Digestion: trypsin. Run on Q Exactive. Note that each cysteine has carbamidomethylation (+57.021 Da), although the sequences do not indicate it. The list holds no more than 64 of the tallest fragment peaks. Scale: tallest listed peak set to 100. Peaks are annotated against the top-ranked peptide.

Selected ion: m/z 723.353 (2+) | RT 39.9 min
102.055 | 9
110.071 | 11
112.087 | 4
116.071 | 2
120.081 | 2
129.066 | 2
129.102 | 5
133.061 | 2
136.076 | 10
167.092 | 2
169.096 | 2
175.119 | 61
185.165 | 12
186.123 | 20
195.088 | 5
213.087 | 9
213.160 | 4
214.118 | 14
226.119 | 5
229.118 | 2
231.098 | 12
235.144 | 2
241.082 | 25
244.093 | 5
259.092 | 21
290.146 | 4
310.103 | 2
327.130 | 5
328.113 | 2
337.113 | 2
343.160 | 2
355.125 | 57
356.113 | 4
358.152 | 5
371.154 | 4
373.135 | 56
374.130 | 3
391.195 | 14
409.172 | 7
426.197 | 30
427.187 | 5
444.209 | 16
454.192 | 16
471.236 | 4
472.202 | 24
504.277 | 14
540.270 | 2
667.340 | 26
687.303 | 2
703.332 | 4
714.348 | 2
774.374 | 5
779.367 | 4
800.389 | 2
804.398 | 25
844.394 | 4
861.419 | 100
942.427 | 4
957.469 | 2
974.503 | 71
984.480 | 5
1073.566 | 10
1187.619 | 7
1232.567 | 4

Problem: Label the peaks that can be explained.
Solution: 175.12 is y1 +R, 290.15 is y2 +D, 391.20 is y3 +T, 504.28 is y4 +I, 667.34 is y5 +Y, 804.40 is y6 +H, 861.42 is y7 +G, 974.50 is y8 +I, 1073.57 is y9 +V, 1187.62 is y10 +N, 259.09 is b2 +EE, 373.14 is b3 +N, 472.20 is b4 +V, 779.37 is b7 +IGH, 942.43 is b8 +Y, 844.39 is y7-NH3, 957.47 is y8-NH3, 241.08 is b2-H2O, 355.13 is b3-H2O, 454.19 is b4-H2O, 102.06 is a1, 231.10 is a2, 444.21 is a4, 714.35 is precursor-H2O++, 167.09 is GH-CO internal, 185.17 is VI-CO internal, 186.12 is NV-CO internal, 195.09 is GH internal, 213.16 is VI internal, 214.12 is NV internal, 244.09 is EN internal, 343.16 is ENV internal, 358.15 is GHY internal, 471.24 is IGHY internal, 110.07 is imm(H), 112.09 is imm(R-NH3), 136.08 is imm(Y)

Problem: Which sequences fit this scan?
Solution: EENVIGHYITDR (very high, 99%)

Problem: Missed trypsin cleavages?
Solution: No site was missed.

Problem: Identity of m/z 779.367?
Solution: mz=779.367; ion=b7; description=the first 7 residues (EENVIGH), charge 1+

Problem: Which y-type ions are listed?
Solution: y1, y2, y3, y4, y5, y6, y7, y8, y9 and y10.

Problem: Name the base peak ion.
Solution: Peak at m/z 861.419, assigned y7: the last 7 residues (GHYITDR), charge 1+.